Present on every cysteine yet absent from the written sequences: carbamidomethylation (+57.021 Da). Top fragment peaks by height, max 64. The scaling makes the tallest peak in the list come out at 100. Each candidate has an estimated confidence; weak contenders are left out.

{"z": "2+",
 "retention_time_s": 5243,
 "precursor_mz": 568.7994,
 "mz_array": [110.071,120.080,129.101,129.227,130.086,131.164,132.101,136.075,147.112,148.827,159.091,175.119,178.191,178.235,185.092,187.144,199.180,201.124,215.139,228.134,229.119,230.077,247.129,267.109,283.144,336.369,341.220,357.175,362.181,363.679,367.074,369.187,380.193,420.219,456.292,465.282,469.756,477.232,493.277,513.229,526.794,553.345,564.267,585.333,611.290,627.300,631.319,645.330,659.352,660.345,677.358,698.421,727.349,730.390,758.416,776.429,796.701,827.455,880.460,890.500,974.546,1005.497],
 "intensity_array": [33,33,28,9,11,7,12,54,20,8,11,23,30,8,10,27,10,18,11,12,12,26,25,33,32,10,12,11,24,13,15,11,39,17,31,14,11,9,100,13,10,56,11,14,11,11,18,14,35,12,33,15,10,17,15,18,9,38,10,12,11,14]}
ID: HELLPSVNDI - 0.99
Chemical formula: C50H81N13O17 | Calculated mass: 1135.5873 Da | Share of listed intensity explained: 35% | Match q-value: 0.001 | From protein: Serum paraoxonase/arylesterase 2 (PON2, Q15165) | Measured neutral mass: 1135.584 Da | Cleavage: one end was not made by the enzyme | Residues the ladder does not order: H1-E2, P5-S6
Fragment annotation:
132.101 → y1+
247.129 → y2+
267.109 → b2+
380.193 → b3+
493.277 → b4+
677.358 → b6+
776.429 → b7+
1005.497 → b9+
229.119 → y2-H2O+
627.300 → y6-NH3+
362.181 → b3-H2O+
659.352 → b6-H2O+
758.416 → b7-H2O+
465.282 → a4+
513.229 → internal-PSVND
110.071 → H immonium

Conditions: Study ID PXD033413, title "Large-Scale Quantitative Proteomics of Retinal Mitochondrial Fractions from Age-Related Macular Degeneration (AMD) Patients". Material from Homo sapiens was analysed. The sample: material: retinal pigment epithelium, organelle-enriched fraction; clinical group: early AMD (Minnesota Grading System stage 2). Proteins were subjected to digestion with trypsin. The instrument was Orbitrap Fusion Lumos.